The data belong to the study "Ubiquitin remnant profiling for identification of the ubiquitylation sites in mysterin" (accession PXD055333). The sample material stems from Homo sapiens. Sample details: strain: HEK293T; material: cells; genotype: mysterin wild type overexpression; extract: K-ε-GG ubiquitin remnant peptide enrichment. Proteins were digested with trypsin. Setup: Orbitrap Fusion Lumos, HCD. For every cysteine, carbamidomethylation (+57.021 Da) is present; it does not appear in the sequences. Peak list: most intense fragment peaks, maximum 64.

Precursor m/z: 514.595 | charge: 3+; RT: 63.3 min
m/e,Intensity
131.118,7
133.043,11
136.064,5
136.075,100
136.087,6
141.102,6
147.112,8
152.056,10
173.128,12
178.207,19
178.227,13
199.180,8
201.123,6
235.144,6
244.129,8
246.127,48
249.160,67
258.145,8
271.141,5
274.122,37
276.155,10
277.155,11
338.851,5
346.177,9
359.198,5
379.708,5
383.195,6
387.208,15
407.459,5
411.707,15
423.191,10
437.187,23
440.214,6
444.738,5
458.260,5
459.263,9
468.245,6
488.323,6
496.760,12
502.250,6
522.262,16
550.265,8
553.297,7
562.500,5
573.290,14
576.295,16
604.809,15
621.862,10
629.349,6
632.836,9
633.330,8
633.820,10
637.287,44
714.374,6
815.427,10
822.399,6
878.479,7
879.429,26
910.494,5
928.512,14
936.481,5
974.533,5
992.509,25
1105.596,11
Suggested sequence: YLCILK(gg)DVM(ox)EK
Assignment confidence: 99%
Close rivals: none found
Mods: a diglycine remnant of ubiquitin on K6 and oxidation on M9
Chemical formula: C67H112N16O21S2
Monoisotopic mass: 1540.7629 Da
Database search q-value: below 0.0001
Protein: Quinone oxidoreductase-like protein 1 (CRYZL1, O95825)
Protein positions: 300-310
Fragment matches:
m/z 147.112: y_1
m/z 276.155: y_2
m/z 423.191: y_3
m/z 522.262: y_4
m/z 637.287: y_5
m/z 879.429: y_6
m/z 440.214: y_6 2+
m/z 992.509: y_7
m/z 496.760: y_7 2+
m/z 1105.596: y_8
m/z 553.297: y_8 2+
m/z 277.155: b_2
m/z 437.187: b_3
m/z 550.265: b_4
m/z 633.820: b_9 2+
m/z 258.145: y_2-H2O
m/z 458.260: y_4-CH4SO
m/z 573.290: y_5-CH4SO
m/z 815.427: y_6-CH4SO
m/z 928.512: y_7-CH4SO
m/z 444.738: b_6-NH3 2+
m/z 502.250: b_7-NH3 2+
m/z 249.160: a_2
m/z 246.127: int. LC-CO
m/z 274.122: int. LC
m/z 387.208: int. LCI
m/z 629.349: int. CILK(gg)
m/z 133.043: Imm-C(cam)
m/z 136.075: Imm-Y